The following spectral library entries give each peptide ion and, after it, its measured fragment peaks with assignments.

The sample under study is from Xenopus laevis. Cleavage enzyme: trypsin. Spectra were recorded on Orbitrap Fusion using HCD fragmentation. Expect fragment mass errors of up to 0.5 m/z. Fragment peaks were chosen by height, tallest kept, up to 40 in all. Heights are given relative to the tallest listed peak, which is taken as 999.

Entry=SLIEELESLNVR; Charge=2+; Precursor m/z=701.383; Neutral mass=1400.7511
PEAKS
1. 129.1 : 375
2. 136.1 : 232
3. 147.1 : 206
4. 173.1 : 999 [a2]
5. 175.1 : 226 [y1]
6. 199.1 : 158
7. 201.1 : 836 [b2]
8. 216.1 : 167
9. 217.2 : 207
10. 243.1 : 372
11. 273.1 : 196
12. 276.1 : 168
13. 314.0 : 329 [b3]
14. 358.1 : 179
15. 377.1 : 173
16. 388.1 : 259 [y3]
17. 391.0 : 152
18. 443.3 : 129
19. 488.2 : 145
20. 501.2 : 166 [y4]
21. 528.2 : 164
22. 588.2 : 324 [y5]
23. 589.2 : 145 [y5 iso1]
24. 602.6 : 232
25. 684.4 : 157
26. 717.2 : 599 [y6]
27. 718.3 : 230 [y6 iso1]
28. 775.1 : 286
29. 813.5 : 141
30. 830.4 : 561 [y7]
31. 831.3 : 251 [y7 iso1]
32. 941.3 : 149 [y8-H2O]
33. 959.4 : 528 [y8]
34. 960.3 : 441
35. 1015.3 : 156
36. 1088.4 : 651 [y9]
37. 1089.4 : 655
38. 1201.5 : 270 [y10]
39. 1202.6 : 270
40. 1283.4 : 183
Probability correct: 99%

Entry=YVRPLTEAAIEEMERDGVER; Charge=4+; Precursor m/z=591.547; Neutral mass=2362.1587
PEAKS
1. 129.1 : 351
2. 130.0 : 207
3. 136.1 : 402 [imm(Y)]
4. 159.0 : 232
5. 175.1 : 394 [y1]
6. 185.0 : 198
7. 201.2 : 165
8. 242.2 : 148
9. 402.2 : 177 [b3-NH3]
10. 409.0 : 161
11. 430.5 : 224 [b7^2]
12. 460.2 : 178 [y4]
13. 485.2 : 194
14. 496.2 : 213 [y8^2 or y13-H2O^3]
15. 501.2 : 478 [b9^2]
16. 502.1 : 176
17. 560.8 : 508 [y9^2]
18. 579.3 : 179
19. 625.3 : 999 [y10^2]
20. 626.2 : 457
21. 629.3 : 237 [b5]
22. 681.9 : 759 [y11^2]
23. 682.9 : 362
24. 684.2 : 247
25. 712.5 : 355
26. 717.4 : 565 [y12^2]
27. 733.2 : 263
28. 734.1 : 283 [y19^3]
29. 752.9 : 475 [y13^2]
30. 753.8 : 354
31. 817.5 : 185 [y14^2]
32. 818.3 : 171
33. 831.2 : 260
34. 832.1 : 190
35. 859.4 : 322 [b7]
36. 860.3 : 157
37. 902.3 : 214
38. 931.3 : 237
39. 946.0 : 157
40. 1001.4 : 225 [b9]
Probability correct: 99%

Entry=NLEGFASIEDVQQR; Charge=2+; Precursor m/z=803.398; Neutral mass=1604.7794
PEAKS
1. 129.1 : 132
2. 175.1 : 157 [y1]
3. 183.1 : 121
4. 200.1 : 999 [a2]
5. 201.0 : 183
6. 211.1 : 130 [b2-NH3]
7. 228.1 : 585 [b2]
8. 229.1 : 165
9. 284.1 : 106
10. 330.1 : 112
11. 357.1 : 350 [b3]
12. 358.1 : 122 [b3 iso1]
13. 397.2 : 128 [b4-NH3]
14. 414.1 : 189 [b4]
15. 431.2 : 194 [y3]
16. 530.2 : 326 [y4]
17. 531.2 : 107 [y4 iso1]
18. 645.2 : 259 [y5]
19. 646.3 : 133 [y5 iso1]
20. 774.3 : 534 [y6]
21. 775.2 : 263 [y6 iso1]
22. 776.2 : 107
23. 887.4 : 367 [y7]
24. 888.4 : 149 [y7 iso1]
25. 961.0 : 116
26. 974.4 : 914 [y8]
27. 975.4 : 434 [y8 iso1]
28. 976.4 : 230
29. 996.7 : 114
30. 1045.4 : 924 [y9]
31. 1046.4 : 422 [y9 iso1]
32. 1047.4 : 204
33. 1192.5 : 265 [y10]
34. 1193.4 : 155 [y10 iso1]
35. 1249.5 : 801 [y11]
36. 1250.4 : 587 [y11 iso1]
37. 1251.5 : 293
38. 1378.5 : 452 [y12]
39. 1379.5 : 299 [y12 iso1]
40. 1380.5 : 202
Probability correct: 99%

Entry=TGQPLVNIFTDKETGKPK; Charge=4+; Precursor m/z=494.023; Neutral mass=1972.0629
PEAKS
1. 129.1 : 886 [y1-H2O]
2. 136.0 : 561
3. 143.0 : 999
4. 147.1 : 519 [y1]
5. 157.1 : 467
6. 159.0 : 681 [b2]
7. 200.2 : 329
8. 201.1 : 473
9. 211.2 : 268
10. 227.2 : 223 [y2-NH3]
11. 233.2 : 225
12. 244.2 : 457 [y2]
13. 357.3 : 193
14. 371.5 : 253
15. 417.2 : 260
16. 429.3 : 279 [y4]
17. 484.7 : 652
18. 486.0 : 345 [b9^2]
19. 502.4 : 412 [y9^2]
20. 516.2 : 535
21. 541.2 : 416
22. 575.4 : 369
23. 576.5 : 235
24. 578.4 : 223 [b6-H2O]
25. 621.2 : 226
26. 629.3 : 518
27. 632.3 : 417 [y11^2]
28. 659.4 : 238 [y6]
29. 685.4 : 290
30. 689.4 : 261 [y12^2]
31. 703.3 : 193
32. 729.4 : 348
33. 730.2 : 203
34. 767.3 : 254
35. 768.2 : 341
36. 781.3 : 213
37. 800.4 : 195
38. 818.3 : 629
39. 840.4 : 194
40. 880.5 : 193
Probability correct: 99%